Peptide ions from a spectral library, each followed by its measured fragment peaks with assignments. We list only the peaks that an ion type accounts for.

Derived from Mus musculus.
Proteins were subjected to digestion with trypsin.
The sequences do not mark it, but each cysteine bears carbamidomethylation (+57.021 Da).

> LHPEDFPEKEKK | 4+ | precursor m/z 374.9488
102.055	8	E immonium
110.072	30	H immonium
120.081	100	F immonium
129.102	87	y1-H2O
130.086	30	y1-NH3
147.113	82	y1
223.154	8	a2
251.150	38	b2
253.484	7	y6+++
275.207	7	y2
322.190	5	y5-H2O++
342.129	16	internal PED
370.715	8	y6-H2O++
379.724	39	y6++
532.347	9	y4
592.274	12	b5
661.387	10	y5
ID confidence: 0.99

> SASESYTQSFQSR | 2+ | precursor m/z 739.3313
102.055	7	E immonium
120.081	22	F immonium
131.081	33	a2
136.076	15	Y immonium
159.076	42	b2
175.119	20	y1
189.087	13	internal SE-CO
199.071	17	internal SE-H2O
216.098	12	internal QS
217.082	26	internal SE
228.098	23	b3-H2O
246.108	20	b3
262.150	16	y2
286.103	14	internal SES-H2O
304.114	15	internal SES
357.140	14	b4-H2O
375.151	8	b4
390.210	16	y3
444.171	9	b5-H2O
537.279	21	y4
543.255	7	y9-H2O++
624.310	58	y5
651.295	5	y11-H2O++
734.361	6	y6-H2O
735.343	8	y6-NH3
752.368	48	y6
835.411	5	y7-H2O
853.416	100	y7
1016.479	58	y8
1085.491	8	y9-H2O
1103.511	89	y9
1232.553	18	y10
1319.586	18	y11
ID confidence: 0.99

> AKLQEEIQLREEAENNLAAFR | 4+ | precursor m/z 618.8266
102.055	8	E immonium
120.081	18	F immonium
158.092	4	y1-NH3
175.119	16	y1
200.138	9	b2
229.094	4	internal NN
242.150	5	internal LQ
295.214	3	b3-H2O
305.161	9	y2-NH3
322.187	9	y2
393.224	41	y3
464.261	100	y4
577.343	16	y5
605.353	3	b10++
734.391	13	b12++
734.893	13	b12++ iso1
758.370	4	y13-NH3++
769.911	16	b13++
812.447	6	b7
834.430	21	b14++
891.451	25	b15++
939.961	10	b16-NH3++
940.469	14	b16-NH3++ iso1
948.469	18	b16++
1053.584	4	b9
ID confidence: 0.99

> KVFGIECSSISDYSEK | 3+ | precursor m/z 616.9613
102.055	18	E immonium
120.081	28	F immonium
129.102	55	y1-H2O
130.087	8	y1-NH3
133.043	24	C(cam) immonium
136.076	100	Y immonium
147.113	20	y1
173.128	18	internal SI-CO
201.123	9	internal SI
211.144	6	b2-NH3
217.082	6	internal SE
228.171	5	b2
251.102	10	internal YS
258.145	9	y2-H2O
276.156	6	y2
279.097	9	internal DY
363.187	19	y3
447.222	6	internal FGIE
517.349	7	a5
526.250	22	y4
545.346	22	b5
641.278	14	y5
646.391	6	a6
674.387	18	b6
728.308	79	y6
841.386	28	y7
928.427	14	y8
990.469	11	b9-H2O
1008.477	10	b9
1015.457	12	y9
ID confidence: 0.99

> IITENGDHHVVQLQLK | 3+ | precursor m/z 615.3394
101.071	11	Q immonium
110.072	29	H immonium
129.102	48	y1-H2O
130.086	15	y1-NH3
147.113	23	y1
199.180	100	a2
203.102	6	internal TE-CO
215.138	6	internal IT
227.175	25	b2
231.097	7	internal TE
242.150	9	internal QL
260.197	18	y2
371.229	7	y3-NH3
388.256	10	y3
501.340	8	y4
551.331	13	y9++
629.403	7	y5
694.374	14	y12++
728.472	14	y6
750.390	6	y13-NH3++
758.899	7	y13++
759.395	7	y13++ iso1
800.413	7	y14-H2O++
800.913	14	y14-NH3++
809.421	61	y14++
827.537	11	y7
865.957	9	y15++
964.597	12	y8
ID confidence: 0.99